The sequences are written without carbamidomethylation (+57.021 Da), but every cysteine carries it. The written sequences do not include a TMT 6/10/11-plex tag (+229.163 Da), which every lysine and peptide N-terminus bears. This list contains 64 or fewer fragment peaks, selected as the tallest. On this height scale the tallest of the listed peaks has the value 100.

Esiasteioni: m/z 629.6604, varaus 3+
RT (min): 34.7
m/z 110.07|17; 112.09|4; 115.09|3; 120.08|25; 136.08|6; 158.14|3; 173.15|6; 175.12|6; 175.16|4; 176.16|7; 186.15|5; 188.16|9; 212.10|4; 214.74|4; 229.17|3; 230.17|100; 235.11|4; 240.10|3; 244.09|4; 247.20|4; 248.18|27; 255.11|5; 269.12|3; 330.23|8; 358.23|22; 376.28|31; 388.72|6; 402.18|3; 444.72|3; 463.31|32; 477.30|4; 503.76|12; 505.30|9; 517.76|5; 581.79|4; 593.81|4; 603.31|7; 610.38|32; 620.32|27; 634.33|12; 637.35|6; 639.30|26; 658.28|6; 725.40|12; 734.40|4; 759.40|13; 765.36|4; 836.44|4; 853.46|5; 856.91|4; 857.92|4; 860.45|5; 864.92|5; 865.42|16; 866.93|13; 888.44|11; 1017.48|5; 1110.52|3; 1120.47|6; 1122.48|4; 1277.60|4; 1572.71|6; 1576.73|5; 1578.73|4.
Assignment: QFDREEQDFSK - 99%
Calculated monoisotopic mass: 1885.9576 Da
Mass error: +0.9 ppm
Intensity explained: 63%
Bond coverage: 9 of 10
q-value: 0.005
Protein match: Aminopeptidase P (APP, A0A144A2H0)
Protein positions: 374-384
Taxon: Plasmodium falciparum
Precursor neutral mass: 1885.959 Da
Order not fixed by the main ion series: none
Peak labels:
m/z 110.07|17 ?; 112.09|4 immonium R-NH3; 115.09|3 ?; 120.08|25 immonium F; 136.08|6 ?; 158.14|3 ?; 173.15|6 ?; 175.12|6 ?; 175.16|4 ?; 176.16|7 ?; 186.15|5 ?; 188.16|9 ?; 212.10|4 ?; 214.74|4 ?; 229.17|3 ?; 230.17|100 whole tag; 235.11|4 internal-FS; 240.10|3 ?; 244.09|4 internal-QD; 247.20|4 ?; 248.18|27 ?; 255.11|5 ?; 269.12|3 ?; 330.23|8 a1+; 358.23|22 b1+; 376.28|31 y1+; 388.72|6 b4++; 402.18|3 ?; 444.72|3 b5-NH3++; 463.31|32 y2+; 477.30|4 a2+; 503.76|12 ?; 505.30|9 b2+; 517.76|5 b6++; 581.79|4 b7++; 593.81|4 ?; 603.31|7 ?; 610.38|32 y3+; 620.32|27 b3+; 634.33|12 y8++; 637.35|6 ?; 639.30|26 b8++; 658.28|6 ?; 725.40|12 y4+; 734.40|4 ?; 759.40|13 b4-NH3+; 765.36|4 ?; 836.44|4 y5-NH3+; 853.46|5 y5+; 856.91|4 ?; 857.92|4 ?; 860.45|5 ?; 864.92|5 ?; 865.42|16 ?; 866.93|13 ?; 888.44|11 b5-NH3+; 1017.48|5 b6-NH3+; 1110.52|3 ?; 1120.47|6 ?; 1122.48|4 ?; 1277.60|4 b8+; 1572.71|6 ?; 1576.73|5 ?; 1578.73|4 ?.

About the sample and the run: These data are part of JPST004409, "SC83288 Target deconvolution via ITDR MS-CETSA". Source species: Plasmodium falciparum. Experimental condition: run type: fraction series; material: live cells; treatment: SC83288 dose series and vehicle (DMSO); thermal challenge temperature: 37 °C; TMT channels: 10-point SC83288 concentration range and DMSO; fraction: 8. The protease here was trypsin. The fragmentation method was HCD, and the measurements were made on Q Exactive.